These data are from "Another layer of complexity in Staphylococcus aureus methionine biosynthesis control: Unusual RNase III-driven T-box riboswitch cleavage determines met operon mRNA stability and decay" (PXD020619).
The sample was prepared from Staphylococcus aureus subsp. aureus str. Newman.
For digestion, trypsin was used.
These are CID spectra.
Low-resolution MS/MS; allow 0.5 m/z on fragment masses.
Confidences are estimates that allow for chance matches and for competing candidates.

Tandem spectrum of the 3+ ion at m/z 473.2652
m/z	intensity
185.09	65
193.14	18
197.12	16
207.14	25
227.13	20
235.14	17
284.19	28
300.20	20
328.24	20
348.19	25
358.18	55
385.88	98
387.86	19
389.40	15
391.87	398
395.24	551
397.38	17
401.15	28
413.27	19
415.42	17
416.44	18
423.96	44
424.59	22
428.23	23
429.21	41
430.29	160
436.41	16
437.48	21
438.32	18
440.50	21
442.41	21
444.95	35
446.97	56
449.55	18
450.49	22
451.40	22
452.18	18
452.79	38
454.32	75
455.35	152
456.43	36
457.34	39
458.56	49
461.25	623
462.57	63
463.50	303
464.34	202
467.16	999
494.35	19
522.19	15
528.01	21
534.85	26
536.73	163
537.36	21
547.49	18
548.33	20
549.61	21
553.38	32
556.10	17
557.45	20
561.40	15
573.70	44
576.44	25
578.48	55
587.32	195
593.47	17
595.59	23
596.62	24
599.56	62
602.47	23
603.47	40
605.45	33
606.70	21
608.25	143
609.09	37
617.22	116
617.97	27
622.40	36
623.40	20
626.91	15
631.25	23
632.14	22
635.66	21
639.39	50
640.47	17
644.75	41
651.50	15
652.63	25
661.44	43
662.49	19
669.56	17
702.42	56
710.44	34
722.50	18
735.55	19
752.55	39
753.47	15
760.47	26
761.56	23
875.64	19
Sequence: EDTFK(+8)PIR(+10)LDR(+10) (0.99)
Modified residues: a heavy SILAC label on K5, a heavy SILAC label on R8 and a heavy SILAC label on R11 | Monoisotopic mass: 1416.7720 Da | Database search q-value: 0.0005 | Taxon: Staphylococcus aureus
Annotation:
- y1, 185.09
- y2, 300.20
- y9+++, 391.87
- y6++, 395.24
- y10+++, 430.29
- y7++, 463.50
- parent-H2O+++, 467.16
- y8++, 536.73
- y9++, 587.32
- b10-H2O++, 608.25
- b10++, 617.22